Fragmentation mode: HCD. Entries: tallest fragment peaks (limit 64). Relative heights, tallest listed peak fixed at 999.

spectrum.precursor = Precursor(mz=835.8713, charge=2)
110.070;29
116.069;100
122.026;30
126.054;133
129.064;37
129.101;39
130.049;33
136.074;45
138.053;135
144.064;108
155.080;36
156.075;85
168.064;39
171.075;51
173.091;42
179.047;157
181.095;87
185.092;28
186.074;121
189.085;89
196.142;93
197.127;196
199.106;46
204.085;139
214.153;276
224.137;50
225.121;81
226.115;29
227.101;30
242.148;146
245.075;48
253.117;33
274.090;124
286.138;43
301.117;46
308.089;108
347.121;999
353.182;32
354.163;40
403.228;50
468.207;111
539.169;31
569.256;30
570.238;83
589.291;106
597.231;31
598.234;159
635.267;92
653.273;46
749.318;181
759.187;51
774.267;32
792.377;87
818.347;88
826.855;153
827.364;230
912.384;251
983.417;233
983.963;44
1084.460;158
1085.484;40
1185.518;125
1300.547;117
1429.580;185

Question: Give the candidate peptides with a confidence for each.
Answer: QLEDTTAYC[Carbamidomethyl]GERVE (99%)

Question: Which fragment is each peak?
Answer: 214.153 (a2) | 912.384 (y7) | 983.417 (y8) | 827.364 (parent-H2O(2+)+i) | 1429.580 (y12) | 749.318 (y6) | 1084.460 (y9) | 826.855 (parent-H2O(2+)) | 242.148 (b2) | 1185.518 (y10) | 1300.547 (y11) | 468.207 (b4-H2O) | 589.291 (y5) | 570.238 (b5-NH3) | 225.121 (b2-NH3) | 403.228 (y3) | 224.137 (b2-H2O) | 245.075 (int(ED)) | 136.074 (imm Y) | 173.091 (int(TA)) | 354.163 (b3-NH3) | 155.080 (int(TA-H2O)) | 130.049 (y1-H2O) | 353.182 (b3-H2O) | 569.256 (b5-H2O)

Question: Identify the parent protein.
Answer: Myosin-binding protein C, slow-type (MYBPC1, Q00872), residues 347 to 360.